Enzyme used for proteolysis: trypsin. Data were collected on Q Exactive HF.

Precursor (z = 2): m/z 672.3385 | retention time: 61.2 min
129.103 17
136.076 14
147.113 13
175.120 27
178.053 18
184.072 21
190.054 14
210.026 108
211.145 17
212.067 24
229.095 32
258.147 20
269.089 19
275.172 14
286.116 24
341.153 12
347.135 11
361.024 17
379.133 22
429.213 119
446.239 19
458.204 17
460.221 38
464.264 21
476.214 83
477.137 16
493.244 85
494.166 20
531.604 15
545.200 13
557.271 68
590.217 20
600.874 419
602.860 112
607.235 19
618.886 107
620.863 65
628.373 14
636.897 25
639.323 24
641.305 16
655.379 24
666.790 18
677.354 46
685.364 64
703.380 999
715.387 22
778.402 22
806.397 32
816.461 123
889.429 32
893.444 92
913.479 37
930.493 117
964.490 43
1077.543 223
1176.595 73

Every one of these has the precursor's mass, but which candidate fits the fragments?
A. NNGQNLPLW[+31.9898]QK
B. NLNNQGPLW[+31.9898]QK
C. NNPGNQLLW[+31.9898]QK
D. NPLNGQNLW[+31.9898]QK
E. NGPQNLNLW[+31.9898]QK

Pick A, NNGQNLPLW[+31.9898]QK.

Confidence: 0.90
Annotation: [(147.11, "y1"), (275.17, "y2"), (493.24, "y3"), (703.38, "y5"), (816.46, "y6"), (930.49, "y7"), (229.10, "b2"), (286.12, "b3"), (641.31, "b6"), (129.10, "y1-H2O"), (258.15, "y2-NH3"), (476.21, "y3-NH3"), (913.48, "y7-NH3"), (212.07, "b2-NH3"), (269.09, "b3-NH3"), (211.15, "internal LP"), (347.14, "internal W[+31.9898]Q"), (429.21, "internal PLW[+31.9898]"), (460.22, "internal LW[+31.9898]Q"), (557.27, "internal PLW[+31.9898]Q")]